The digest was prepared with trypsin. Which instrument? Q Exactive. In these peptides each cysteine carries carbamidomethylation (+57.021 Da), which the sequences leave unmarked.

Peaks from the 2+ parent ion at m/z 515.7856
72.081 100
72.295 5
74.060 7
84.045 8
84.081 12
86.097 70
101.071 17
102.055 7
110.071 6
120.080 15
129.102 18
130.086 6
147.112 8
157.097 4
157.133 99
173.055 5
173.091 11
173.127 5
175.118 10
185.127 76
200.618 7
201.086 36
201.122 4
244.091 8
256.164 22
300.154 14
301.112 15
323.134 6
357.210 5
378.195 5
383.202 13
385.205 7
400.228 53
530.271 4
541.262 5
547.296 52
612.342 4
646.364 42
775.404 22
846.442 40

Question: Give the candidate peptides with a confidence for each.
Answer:
1. ALAEVFPAGR, 99%

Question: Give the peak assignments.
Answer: 72.081: imm(V), 157.133: a2, 185.127: b2, 86.097: imm(L/I), 400.228: y4, 547.296: y5, 646.364: y6, 846.442: y8, 201.086: internal AE, 256.164: b3, 775.404: y7, 120.080: imm(F), 300.154: internal AEV, 383.202: y4-NH3, 173.091: internal AE-CO, 175.118: y1, 84.045: imm(E-H2O), 385.205: b4, 102.055: imm(E), 357.210: a4, 530.271: y5-NH3

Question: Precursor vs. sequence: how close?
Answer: Against the calculated m/z of 515.7876, the error is -4.0 ppm.